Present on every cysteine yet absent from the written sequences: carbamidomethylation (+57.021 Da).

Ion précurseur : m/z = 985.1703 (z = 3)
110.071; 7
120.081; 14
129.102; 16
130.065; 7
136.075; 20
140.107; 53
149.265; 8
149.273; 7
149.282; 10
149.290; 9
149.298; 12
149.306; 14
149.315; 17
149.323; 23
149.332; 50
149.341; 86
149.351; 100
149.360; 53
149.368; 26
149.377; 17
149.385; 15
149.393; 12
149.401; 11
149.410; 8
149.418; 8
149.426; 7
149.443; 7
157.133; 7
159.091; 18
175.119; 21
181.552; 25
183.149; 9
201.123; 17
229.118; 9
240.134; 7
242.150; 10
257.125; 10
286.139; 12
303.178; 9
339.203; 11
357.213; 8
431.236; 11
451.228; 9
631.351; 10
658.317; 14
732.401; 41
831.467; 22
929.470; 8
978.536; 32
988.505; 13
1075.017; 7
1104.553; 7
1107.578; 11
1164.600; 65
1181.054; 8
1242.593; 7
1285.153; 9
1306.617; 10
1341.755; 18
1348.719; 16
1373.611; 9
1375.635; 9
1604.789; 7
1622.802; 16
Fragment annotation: 175.119 = y1+ +R; 303.178 = y2+ +Q; 431.236 = y3+ +Q; 631.351 = y5+ +TV; 732.401 = y6+ +T; 831.467 = y7+ +V; 978.536 = y8+ +F; 1107.578 = y9+ +E; 1164.600 = y10+ +G; 1348.719 = y11+ +K(prop); 1285.153 = y21++; 229.118 = b2+ +EV; 286.139 = b3+ +G; 1104.553 = b10+; 1306.617 = b12+ +DS; 201.123 = a2+; 357.213 = internal LKD; 120.081 = immonium F; 136.075 = immonium Y; 159.091 = immonium W
Proposed peptides: {"EVGVYEALKDDSWLK(prop)GEFVTTVQQR": "probable, 90%"}
Elemental formula: C133H205N33O43
Theoretical neutral mass: 2952.4869 Da
Error: +0.7 ppm
Share of listed intensity explained: 32%
Cleavages seen: 15 of 24
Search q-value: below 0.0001
Organism: Homo sapiens
Observed mass: 2952.489 Da
Order not fixed by the main ion series: E1-V2, Y5-D10, D11-S12, W13-L14, T21-V22

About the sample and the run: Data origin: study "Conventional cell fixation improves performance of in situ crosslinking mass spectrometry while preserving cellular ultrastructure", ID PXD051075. Species in the dataset: Escherichia coli and Homo sapiens. Recorded for this sample: strain: A549; material: cells; treatment: no fixation; dose: 1 mM labeling reagent; time: 30 min labeling; medium: Ham's F-12K with 10% FBS. Proteins were cut into peptides with trypsin. Acquisition details: instrument Orbitrap Eclipse, fragmentation HCD.